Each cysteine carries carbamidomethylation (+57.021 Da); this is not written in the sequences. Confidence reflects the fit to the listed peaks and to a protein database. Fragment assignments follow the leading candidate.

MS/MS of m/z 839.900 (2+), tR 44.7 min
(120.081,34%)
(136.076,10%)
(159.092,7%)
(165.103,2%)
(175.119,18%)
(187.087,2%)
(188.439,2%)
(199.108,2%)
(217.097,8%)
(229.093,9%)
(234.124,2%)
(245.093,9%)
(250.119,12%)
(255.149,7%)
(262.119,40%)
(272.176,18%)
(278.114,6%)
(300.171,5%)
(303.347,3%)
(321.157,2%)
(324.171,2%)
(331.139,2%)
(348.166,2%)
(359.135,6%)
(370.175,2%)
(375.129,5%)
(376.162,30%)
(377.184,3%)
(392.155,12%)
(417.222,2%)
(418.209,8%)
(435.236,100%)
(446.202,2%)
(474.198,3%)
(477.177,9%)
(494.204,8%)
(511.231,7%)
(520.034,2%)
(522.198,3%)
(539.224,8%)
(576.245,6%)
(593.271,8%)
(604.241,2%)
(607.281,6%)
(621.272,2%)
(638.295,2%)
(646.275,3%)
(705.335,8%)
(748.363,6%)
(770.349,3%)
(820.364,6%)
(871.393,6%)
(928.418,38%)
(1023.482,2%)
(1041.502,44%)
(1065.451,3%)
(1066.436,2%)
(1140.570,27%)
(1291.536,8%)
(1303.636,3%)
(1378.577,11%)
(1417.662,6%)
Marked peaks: 175.119: y1, 435.236: y3, 607.281: y5, 770.349: y6, 871.393: y7, 928.418: y8, 1041.502: y9, 1140.570: y10, 1303.636: y11, 262.119: b2, 376.162: b3, 539.224: b4, 638.295: b5, 321.157: y2-NH3, 417.222: y3-H2O, 418.209: y3-NH3, 1023.482: y9-H2O, 245.093: b2-NH3, 359.135: b3-NH3, 522.198: b4-NH3, 621.272: b5-NH3, 234.124: a2, 348.166: a3, 511.231: a4, 229.093: int(NN), 250.119: int(NY-CO), 278.114: int(NY), 377.184: int(NYV), 392.155: int(NNY), 120.081: imm(F), 136.076: imm(Y)
Proposed sequence: FNNYVLGTYGDPYR, confident
Modifications: none
Chemical formula: C78H107N19O23
Monoisotopic mass: 1677.7787 Da
Intensity explained: 74%
Backbone bonds with an ion: 10 of 13
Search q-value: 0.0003
Measured neutral mass: 1677.785 Da

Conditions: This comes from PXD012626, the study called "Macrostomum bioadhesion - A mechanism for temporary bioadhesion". Organism of origin: Macrostomum lignano. The digesting enzyme was trypsin. Fragmentation: HCD; instrument: Q Exactive.